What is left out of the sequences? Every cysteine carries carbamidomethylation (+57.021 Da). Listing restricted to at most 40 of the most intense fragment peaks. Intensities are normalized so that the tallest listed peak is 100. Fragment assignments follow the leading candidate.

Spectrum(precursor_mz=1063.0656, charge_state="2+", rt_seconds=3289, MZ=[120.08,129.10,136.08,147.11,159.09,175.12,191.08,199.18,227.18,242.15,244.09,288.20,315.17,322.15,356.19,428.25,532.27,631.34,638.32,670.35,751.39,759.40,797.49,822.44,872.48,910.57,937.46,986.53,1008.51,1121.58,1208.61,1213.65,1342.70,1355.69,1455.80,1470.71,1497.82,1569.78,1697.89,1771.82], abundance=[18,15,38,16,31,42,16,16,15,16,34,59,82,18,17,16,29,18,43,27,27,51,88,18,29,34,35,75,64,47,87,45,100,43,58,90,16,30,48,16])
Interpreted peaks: 175.12 is y1 | 288.20 is y2 | 532.27 is y4 | 631.34 is y5 | 759.40 is y6 | 872.48 is y7 | 986.53 is y8 | 1213.65 is y10 | 1342.70 is y11 | 1697.89 is y14 | 315.17 is b3 | 428.25 is b4 | 670.35 is b6 | 1008.51 is b9-H2O | 199.18 is internal LI-CO | 227.18 is internal LI | 242.15 is internal QI | 244.09 is internal EN | 356.19 is internal INQ
Candidate: NSLINQIENLNIQVEDIR
Probability: 0.99
Elemental formula: C90H153N27O32 | Matched intensity: 50% | Organism: Homo sapiens

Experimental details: Species: Homo sapiens. The technique used to fragment the peptides was HCD.